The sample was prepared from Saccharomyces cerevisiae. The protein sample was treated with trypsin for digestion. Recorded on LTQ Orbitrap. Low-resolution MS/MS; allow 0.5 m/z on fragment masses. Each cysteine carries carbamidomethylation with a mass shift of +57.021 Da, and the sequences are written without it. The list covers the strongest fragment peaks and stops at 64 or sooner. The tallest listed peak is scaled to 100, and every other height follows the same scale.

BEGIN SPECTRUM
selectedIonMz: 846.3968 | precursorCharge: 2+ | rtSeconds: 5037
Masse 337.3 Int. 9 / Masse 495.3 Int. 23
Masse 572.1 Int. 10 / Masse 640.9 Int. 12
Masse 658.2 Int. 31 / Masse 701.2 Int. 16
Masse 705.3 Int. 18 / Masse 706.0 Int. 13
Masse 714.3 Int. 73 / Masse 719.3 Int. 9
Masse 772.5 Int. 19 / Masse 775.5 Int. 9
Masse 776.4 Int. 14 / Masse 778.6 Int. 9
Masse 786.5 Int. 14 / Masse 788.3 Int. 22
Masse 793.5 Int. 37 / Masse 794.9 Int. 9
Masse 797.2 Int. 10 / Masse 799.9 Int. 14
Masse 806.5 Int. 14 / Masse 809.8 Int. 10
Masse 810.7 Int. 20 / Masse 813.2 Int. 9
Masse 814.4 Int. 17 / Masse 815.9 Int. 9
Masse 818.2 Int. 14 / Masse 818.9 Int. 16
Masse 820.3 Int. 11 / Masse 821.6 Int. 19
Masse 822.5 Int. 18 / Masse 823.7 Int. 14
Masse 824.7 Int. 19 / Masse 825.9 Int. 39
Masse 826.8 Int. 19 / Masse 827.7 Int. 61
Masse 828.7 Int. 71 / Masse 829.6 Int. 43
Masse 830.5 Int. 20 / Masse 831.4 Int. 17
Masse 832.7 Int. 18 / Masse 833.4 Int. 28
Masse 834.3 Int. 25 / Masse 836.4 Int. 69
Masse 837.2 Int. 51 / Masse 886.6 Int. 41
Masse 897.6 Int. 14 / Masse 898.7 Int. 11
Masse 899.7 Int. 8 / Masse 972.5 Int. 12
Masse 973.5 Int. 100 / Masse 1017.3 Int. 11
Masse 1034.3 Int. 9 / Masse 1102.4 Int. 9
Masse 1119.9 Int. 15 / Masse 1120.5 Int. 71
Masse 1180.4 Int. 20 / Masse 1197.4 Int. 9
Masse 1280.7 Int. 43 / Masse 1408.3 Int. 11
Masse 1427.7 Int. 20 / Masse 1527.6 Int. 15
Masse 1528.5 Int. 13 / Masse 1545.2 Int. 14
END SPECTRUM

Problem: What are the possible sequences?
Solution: YTFCFSNNYGTALK[Label:13C(6)]
Probability: 0.99

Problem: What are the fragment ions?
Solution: y3+ (337.3), y5+ (495.3), b4+ (572.1), y11++ (640.9), y6+ (658.2), b5-H2O+ (701.2), y12++ (714.3), b5+ (719.3), y7+ (772.5), b6-H2O+ (788.3), y8+ (886.6), y9+ (973.5), b8-NH3+ (1017.3), b8+ (1034.3), y10+ (1120.5), b9-NH3+ (1180.4), b9+ (1197.4), y11+ (1280.7), y12+ (1427.7)